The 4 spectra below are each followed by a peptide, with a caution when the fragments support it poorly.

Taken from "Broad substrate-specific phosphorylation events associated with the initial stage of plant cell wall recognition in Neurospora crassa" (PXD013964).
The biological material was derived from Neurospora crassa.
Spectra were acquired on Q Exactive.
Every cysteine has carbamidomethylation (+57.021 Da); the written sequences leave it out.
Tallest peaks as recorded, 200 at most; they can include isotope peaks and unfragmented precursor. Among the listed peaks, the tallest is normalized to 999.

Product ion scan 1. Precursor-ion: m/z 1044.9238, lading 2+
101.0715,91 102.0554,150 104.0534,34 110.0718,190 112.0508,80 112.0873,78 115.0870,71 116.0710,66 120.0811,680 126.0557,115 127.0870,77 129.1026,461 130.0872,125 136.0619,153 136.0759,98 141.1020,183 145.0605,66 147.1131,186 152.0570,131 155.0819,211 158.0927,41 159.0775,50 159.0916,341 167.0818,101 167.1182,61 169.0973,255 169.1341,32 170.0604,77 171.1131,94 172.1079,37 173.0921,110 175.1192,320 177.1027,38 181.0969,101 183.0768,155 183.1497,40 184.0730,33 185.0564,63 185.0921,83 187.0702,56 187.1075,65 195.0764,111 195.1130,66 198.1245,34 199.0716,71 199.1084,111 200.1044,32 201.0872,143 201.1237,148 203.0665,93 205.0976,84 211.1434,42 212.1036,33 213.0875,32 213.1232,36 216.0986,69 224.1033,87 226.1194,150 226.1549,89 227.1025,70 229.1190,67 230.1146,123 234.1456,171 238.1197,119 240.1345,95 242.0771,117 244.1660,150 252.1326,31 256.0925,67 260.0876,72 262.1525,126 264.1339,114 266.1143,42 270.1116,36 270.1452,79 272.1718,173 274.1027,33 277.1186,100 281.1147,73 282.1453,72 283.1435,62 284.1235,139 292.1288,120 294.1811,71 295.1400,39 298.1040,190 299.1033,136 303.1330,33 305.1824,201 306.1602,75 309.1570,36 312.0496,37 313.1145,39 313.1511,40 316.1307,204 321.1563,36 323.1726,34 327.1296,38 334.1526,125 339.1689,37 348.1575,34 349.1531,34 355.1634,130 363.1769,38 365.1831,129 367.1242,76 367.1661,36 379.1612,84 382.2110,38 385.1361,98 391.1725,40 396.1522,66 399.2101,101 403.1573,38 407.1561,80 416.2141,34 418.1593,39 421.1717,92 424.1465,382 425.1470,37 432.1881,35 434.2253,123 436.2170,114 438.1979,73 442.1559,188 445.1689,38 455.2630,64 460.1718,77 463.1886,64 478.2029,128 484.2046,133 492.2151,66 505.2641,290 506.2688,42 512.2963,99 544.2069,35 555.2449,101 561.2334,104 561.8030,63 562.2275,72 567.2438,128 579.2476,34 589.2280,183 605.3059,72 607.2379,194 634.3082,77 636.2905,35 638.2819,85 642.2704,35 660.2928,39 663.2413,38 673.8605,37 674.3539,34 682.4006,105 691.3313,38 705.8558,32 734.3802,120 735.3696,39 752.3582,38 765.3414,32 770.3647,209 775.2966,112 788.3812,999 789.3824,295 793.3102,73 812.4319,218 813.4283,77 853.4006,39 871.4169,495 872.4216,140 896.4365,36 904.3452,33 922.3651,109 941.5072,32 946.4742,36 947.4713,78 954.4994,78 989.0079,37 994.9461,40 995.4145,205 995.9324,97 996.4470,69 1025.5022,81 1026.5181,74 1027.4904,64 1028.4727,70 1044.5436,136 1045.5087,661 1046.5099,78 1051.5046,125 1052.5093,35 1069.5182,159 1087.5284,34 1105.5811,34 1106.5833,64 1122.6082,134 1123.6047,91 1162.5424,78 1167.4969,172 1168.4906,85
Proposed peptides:
1. EADSGFWEPTT(ph)PGEAEASK, 95%
Modifications: phosphorylation on T11 | Chemical formula: C87H126N21O37P | Calculated monoisotopic mass: 2087.8361 Da | Observed mass: 2087.833 Da
What each peak is: a1 at 102.06 | imm. F at 120.08 | int PG-CO at 127.09 | y1-H2O at 129.10 | y1-NH3 at 130.09 | int SG at 145.06 | y1 at 147.11 | int PG at 155.08 | int AS at 159.08 | imm. W at 159.09 | int PT-CO at 171.11 | a2 at 173.09 | int GF-CO at 177.10 | int PT-H2O at 181.10 | b2-H2O at 183.08 | int DS-H2O at 185.06 | int AD at 187.07 | int PT at 199.11 | b2 at 201.09 | int DS at 203.07 | int GF at 205.10 | int EP at 227.10 | y2 at 234.15 | int DSG-H2O at 242.08 | int ADS-H2O at 256.09 | int DSG at 260.09 | int PGE-H2O at 266.11 | int ADS at 274.10 | int PGE at 284.12 | int SGF at 292.13 | b3-H2O at 298.10 | y3 at 305.18 | int FW-CO at 306.16 | int WE at 316.13 | int FW at 334.15 | int PGEA at 355.16 | b4-H2O at 385.14 | int GFW at 391.17 | int DSGF at 407.16 | y4-H2O at 416.21 | y4 at 434.23 | y9-H3PO4^2+ at 436.22 | b5-H2O at 442.16 | b5 at 460.17 | int SGFW at 478.20 | int PGEAE at 484.20 | y5 at 505.26 | y5 iso1 at 506.27 | int PGEAEA at 555.24 | a6 at 579.25 | b6-H2O at 589.23 | b6 at 607.24 | y6 at 634.31 | int PTT(ph)PGE at 663.24 | y7 at 691.33 | y8-H2O at 770.36 | y8 at 788.38 | y8 iso1 at 789.38 | b7 at 793.31 | y9-H3PO4 at 871.42 | y9-H3PO4 iso1 at 872.42 | b8-H2O at 904.35 | b8 at 922.37 | precursor-H3PO4^2+ at 995.93 | precursor-H3PO4^2+ iso1 at 996.45 | y11-H3PO4 at 1069.52 | y11 at 1167.50 | y11 iso1 at 1168.49

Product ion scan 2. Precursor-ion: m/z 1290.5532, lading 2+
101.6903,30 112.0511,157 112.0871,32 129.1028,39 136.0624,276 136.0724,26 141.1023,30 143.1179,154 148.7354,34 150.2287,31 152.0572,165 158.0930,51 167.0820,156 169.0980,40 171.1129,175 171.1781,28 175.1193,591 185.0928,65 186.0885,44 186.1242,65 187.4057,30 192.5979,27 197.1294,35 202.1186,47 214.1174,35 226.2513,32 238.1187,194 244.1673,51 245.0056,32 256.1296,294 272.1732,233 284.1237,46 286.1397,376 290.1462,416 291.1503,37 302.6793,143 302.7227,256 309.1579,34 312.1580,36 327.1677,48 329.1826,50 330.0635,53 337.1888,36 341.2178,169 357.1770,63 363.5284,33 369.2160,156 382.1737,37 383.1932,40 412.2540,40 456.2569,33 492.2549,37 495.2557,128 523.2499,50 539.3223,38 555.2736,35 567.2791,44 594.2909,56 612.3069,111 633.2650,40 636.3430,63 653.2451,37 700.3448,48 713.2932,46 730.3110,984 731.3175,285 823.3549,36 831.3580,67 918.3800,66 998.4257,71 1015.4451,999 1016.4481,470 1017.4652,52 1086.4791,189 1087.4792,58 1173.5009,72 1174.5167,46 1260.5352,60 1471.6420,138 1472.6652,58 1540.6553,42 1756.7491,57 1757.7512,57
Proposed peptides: no peptide assigned
Observed mass: 2579.092 Da

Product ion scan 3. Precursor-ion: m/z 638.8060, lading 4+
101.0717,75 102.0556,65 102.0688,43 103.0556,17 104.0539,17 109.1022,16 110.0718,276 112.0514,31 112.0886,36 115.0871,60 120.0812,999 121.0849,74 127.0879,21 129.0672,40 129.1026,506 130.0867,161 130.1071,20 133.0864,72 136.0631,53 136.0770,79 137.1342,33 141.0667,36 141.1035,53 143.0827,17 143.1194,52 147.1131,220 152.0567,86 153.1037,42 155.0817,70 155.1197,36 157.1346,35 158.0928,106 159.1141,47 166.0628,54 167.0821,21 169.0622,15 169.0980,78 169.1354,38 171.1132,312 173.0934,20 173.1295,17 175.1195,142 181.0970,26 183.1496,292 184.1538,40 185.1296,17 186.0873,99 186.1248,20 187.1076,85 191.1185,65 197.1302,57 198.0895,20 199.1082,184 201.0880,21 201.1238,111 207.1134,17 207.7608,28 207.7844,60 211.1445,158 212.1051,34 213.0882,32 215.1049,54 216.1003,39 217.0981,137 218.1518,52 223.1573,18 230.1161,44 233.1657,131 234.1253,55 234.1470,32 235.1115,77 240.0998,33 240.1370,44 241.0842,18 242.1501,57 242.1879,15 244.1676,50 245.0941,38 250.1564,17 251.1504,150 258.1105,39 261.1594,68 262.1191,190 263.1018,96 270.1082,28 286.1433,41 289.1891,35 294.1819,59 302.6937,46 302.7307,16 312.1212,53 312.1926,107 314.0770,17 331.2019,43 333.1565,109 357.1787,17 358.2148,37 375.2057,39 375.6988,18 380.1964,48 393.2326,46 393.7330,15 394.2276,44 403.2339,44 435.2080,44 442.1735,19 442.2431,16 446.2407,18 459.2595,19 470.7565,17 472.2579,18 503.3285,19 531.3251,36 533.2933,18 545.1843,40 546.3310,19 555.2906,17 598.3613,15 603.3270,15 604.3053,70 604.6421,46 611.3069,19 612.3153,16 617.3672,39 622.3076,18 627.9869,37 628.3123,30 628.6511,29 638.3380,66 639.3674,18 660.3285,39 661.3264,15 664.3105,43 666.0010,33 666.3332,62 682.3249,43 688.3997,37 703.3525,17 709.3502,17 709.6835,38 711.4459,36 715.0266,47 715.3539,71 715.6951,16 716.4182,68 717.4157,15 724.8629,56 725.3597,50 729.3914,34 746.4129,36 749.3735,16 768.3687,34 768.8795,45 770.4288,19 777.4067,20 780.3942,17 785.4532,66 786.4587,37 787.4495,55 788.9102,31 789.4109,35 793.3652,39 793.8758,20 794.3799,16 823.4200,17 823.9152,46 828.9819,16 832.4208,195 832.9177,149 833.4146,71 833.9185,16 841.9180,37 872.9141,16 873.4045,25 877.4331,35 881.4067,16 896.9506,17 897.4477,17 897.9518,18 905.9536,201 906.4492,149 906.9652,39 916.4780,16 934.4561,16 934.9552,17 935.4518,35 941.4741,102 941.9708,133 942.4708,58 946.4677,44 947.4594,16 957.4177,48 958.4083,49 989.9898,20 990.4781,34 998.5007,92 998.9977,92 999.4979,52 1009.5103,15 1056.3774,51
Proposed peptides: not identified
Observed mass: 2551.195 Da

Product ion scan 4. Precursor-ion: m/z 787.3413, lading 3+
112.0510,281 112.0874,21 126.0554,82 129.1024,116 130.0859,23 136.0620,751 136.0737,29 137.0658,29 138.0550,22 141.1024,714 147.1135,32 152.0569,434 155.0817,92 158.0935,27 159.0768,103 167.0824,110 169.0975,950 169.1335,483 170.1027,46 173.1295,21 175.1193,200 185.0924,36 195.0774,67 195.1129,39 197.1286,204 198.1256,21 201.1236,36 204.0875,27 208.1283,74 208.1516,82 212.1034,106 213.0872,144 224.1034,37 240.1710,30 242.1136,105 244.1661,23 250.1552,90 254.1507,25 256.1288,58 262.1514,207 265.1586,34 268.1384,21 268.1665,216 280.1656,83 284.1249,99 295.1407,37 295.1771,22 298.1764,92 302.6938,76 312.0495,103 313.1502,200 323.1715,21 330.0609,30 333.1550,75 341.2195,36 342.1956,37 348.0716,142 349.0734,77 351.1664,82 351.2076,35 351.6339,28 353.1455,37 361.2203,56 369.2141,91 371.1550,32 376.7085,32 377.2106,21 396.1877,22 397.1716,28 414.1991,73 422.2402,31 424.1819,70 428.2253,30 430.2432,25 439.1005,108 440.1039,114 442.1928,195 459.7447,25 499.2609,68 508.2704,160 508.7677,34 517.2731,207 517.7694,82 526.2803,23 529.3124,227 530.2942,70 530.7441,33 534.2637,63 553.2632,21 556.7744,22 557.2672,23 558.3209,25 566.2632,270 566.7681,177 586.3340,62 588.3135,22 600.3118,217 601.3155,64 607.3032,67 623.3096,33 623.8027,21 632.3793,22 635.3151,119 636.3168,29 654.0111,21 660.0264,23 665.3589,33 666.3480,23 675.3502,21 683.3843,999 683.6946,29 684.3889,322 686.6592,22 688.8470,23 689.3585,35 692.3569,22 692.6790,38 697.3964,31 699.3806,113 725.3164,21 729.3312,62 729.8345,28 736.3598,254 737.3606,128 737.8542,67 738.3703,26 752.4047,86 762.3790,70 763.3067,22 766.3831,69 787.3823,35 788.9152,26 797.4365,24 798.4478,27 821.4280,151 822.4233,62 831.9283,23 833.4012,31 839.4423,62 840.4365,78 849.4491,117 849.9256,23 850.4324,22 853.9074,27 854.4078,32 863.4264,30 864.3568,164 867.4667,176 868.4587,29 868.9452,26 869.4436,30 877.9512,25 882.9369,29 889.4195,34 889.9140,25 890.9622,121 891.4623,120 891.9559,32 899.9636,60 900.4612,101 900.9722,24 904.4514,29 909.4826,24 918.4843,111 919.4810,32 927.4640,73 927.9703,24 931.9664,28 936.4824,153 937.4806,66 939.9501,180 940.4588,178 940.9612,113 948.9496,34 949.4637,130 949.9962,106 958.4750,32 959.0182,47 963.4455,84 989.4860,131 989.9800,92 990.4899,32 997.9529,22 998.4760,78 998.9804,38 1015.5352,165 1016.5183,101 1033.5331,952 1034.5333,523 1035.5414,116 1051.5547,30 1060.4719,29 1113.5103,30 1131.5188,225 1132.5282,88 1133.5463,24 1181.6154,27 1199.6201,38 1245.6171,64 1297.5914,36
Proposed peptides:
1. APVTATRTS(ph)PS(ph)PPSS(ph)PGPAVSR, 70%
2. APVTAT(ph)RTSPS(ph)PPSS(ph)PGPAVSR, 10%
3. APVTATRT(ph)SPS(ph)PPSS(ph)PGPAVSR, 10%
4. APVTATRTS(ph)PS(ph)PPS(ph)SPGPAVSR, 5%
The doubt is over which residue is modified.
Observed mass: 2359.002 Da
What each peak is under the best match: imm. R-NH3 at 112.09 | a2 at 141.10 | int PG at 155.08 | y1-NH3 at 158.09 | int PS-H2O at 167.08 | b2 at 169.10 | int PV-CO at 169.13 | b2 iso1 at 170.10 | int VT-CO at 173.13 | y1 at 175.12 | int PS at 185.09 | int PP at 195.11 | int PV at 197.13 | int VT at 201.12 | a3 at 240.17 | b3-H2O at 250.16 | y2 at 262.15 | y5^2+ at 265.16 | b3 at 268.17 | int PVT-H2O at 280.17 | int PVT at 298.18 | int PGPA at 323.17 | a4 at 341.22 | y7^2+ at 342.20 | b4-H2O at 351.21 | y3 at 361.22 | b4 at 369.21 | y8-H3PO4^2+ at 376.71 | y8-H3PO4^2+ iso1 at 377.21 | b5-H2O at 422.24 | int TATR at 430.24 | y11-H3PO4^2+ at 517.27 | y11-H3PO4^2+ iso1 at 517.77 | y5 at 529.31 | y11^2+ at 566.26 | y11^2+ iso1 at 566.77 | y6 at 586.33 | y7 at 683.38 | y7 iso1 at 684.39 | b7 at 697.40 | y8-H3PO4 at 752.40 | b8 at 798.45 | y9-H3PO4 at 839.44 | b9-H3PO4 at 867.47 | b9-H3PO4 iso1 at 868.46 | y11-H2O at 1113.51 | y11 at 1131.52 | y11 iso1 at 1132.53 | y11 iso2 at 1133.55 | y13-H3PO4 at 1297.59